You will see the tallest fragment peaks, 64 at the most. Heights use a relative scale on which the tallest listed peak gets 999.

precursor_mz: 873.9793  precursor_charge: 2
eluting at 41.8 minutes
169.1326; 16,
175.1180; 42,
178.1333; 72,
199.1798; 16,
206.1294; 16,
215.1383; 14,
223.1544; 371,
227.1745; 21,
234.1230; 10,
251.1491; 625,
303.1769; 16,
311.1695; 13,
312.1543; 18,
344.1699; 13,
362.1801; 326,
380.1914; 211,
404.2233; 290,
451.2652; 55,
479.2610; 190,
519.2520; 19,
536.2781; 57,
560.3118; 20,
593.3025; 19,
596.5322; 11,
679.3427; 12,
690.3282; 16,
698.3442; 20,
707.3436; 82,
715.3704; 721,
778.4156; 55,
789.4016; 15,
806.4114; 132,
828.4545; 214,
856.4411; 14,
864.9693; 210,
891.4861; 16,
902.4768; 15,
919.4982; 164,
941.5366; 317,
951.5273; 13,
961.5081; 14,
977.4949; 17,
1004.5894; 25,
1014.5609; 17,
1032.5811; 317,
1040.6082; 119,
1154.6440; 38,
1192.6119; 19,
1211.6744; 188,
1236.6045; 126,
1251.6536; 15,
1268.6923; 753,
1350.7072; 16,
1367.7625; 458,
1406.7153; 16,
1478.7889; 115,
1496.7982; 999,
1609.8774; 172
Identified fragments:
175.12  y1
199.18  internal-LL-CO
223.15  a2
227.17  internal-LL
251.15  b2
303.18  y3
312.15  internal-PVD
362.18  b3-H2O
380.19  b3
404.22  y4
451.27  a4
479.26  b4
519.25  y5
536.28  b5
593.30  b6
698.34  y7-NH3
707.34  b7
715.37  y7
778.42  b16-NH3 2+
806.41  b8
828.45  y8
864.97  prec-H2O 2+
902.48  b9-NH3
919.50  b9
941.54  y9
1004.59  a10
1014.56  b10-H2O
1032.58  b10
1040.61  y10
1154.64  y11
1211.67  y12
1251.65  y13-NH3
1268.69  y13
1367.76  y14
1478.79  y15-H2O
1496.80  y15
1609.88  y16
Best match: HLEVGGNVLLPVDTAGR
Confidence: 99%
Alternatives: none
PTMs: none; Error: +0.9 ppm; Explained intensity: 94%; Bond coverage: 14 of 16; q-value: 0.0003; Neutral mass: 1745.944 Da; Residues the ladder does not order: P11-V12, A15-G16

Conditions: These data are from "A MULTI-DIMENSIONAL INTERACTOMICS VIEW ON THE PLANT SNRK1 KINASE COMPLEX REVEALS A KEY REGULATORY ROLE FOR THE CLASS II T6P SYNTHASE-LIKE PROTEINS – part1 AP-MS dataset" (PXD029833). Sample organism: Arabidopsis thaliana. Enzyme used for proteolysis: trypsin.